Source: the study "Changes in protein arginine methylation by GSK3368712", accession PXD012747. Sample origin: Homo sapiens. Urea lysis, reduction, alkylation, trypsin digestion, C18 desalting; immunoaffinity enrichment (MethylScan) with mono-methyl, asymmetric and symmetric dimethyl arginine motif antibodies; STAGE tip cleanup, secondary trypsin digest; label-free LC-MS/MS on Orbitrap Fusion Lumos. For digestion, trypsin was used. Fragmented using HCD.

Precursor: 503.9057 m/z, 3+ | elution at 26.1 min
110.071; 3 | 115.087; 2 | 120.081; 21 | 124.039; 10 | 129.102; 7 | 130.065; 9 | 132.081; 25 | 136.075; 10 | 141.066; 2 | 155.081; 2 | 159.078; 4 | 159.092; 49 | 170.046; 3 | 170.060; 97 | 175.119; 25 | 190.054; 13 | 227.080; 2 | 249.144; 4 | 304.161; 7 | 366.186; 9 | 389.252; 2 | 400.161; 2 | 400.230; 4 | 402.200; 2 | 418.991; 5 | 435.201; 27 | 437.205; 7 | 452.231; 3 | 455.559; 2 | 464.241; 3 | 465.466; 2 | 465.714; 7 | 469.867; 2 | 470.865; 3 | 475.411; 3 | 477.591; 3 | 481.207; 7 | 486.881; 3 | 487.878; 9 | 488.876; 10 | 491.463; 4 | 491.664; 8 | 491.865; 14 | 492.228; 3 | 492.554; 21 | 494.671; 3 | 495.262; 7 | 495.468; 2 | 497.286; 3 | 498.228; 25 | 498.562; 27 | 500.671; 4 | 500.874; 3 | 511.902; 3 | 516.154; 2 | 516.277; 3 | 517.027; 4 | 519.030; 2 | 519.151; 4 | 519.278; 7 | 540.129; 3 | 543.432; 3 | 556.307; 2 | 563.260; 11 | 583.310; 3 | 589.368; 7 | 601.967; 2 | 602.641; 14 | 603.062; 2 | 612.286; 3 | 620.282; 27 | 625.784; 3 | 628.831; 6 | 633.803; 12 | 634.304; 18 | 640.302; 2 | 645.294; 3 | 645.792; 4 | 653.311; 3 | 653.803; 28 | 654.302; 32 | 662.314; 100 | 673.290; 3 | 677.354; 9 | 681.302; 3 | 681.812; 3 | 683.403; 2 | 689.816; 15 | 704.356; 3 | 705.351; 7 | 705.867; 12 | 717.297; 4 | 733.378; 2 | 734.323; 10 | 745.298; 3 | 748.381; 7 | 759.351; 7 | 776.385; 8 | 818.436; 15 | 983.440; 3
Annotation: y1 at 175.12 | y2 at 304.16 | y3 at 435.20 | y4 at 563.26 | y5 at 620.28 | y6 at 734.32 | y11(2+) at 633.80 | y12(2+) at 662.31 | b7 at 776.39 | y6-17 at 717.30 | y12-18(2+) at 653.31 | y12-17(2+) at 653.80 | b6-17 at 612.29 | b7-17 at 759.35 | b8-17(2+) at 437.21 | b9-17(2+) at 465.71 | imm(F) at 120.08 | imm(W) at 159.09 | y11(2+) iso1 at 634.30 | y12-17(2+) iso1 at 654.30
Proposed peptides: {"WGTR(me)GGFNGQMER": "99%"}
Modifications: methylation on R4
Chemical formula: C64H96N22O19S
Intensity explained: 42%
Bond coverage: 8 of 12
From protein: Methyl-CpG-binding domain protein 6 (MBD6, Q96DN6)
Location: 893-905
Organism: Homo sapiens
Observed mass: 1508.695 Da